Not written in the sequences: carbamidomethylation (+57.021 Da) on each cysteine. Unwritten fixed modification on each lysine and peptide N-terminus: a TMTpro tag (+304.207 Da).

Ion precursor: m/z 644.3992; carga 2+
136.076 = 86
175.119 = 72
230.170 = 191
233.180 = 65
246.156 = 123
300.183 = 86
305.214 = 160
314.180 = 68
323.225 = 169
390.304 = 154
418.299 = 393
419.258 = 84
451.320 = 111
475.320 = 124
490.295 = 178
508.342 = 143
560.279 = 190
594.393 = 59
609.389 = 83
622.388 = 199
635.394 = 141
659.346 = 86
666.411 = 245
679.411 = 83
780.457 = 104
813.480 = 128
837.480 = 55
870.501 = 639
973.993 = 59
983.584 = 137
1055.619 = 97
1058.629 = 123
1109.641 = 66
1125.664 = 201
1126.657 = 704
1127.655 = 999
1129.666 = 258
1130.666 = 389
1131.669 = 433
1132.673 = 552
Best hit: IGFGTGK
Chance of being right: 99%
Runners-up: none
Chemical formula: C47[13C]14H100N10[15N]4O15 | Precursor error: -0.4 ppm | Protein: Synaptotagmin-like protein 2 (Sytl2, Q99N50) | Protein positions: 898-904
What each peak is: 870.50: y6 | 418.30: b1 | 666.41: y4 | 622.39: b3 | 305.21: whole tag | 390.30: a1 | 508.34: y2 | 635.39: prec-H2O²⁺ | 813.48: y5 | 475.32: b2 | 451.32: y1 | 780.46: b5 | 679.41: b4 | 609.39: y3 | 594.39: a3 | 837.48: b6

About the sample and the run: This one is from Mus musculus. Sample details: extract: streptavidin-enriched biotinylated proteins; fraction: fraction 10. The enzyme used for digestion was trypsin. MS2 fragmentation method: HCD.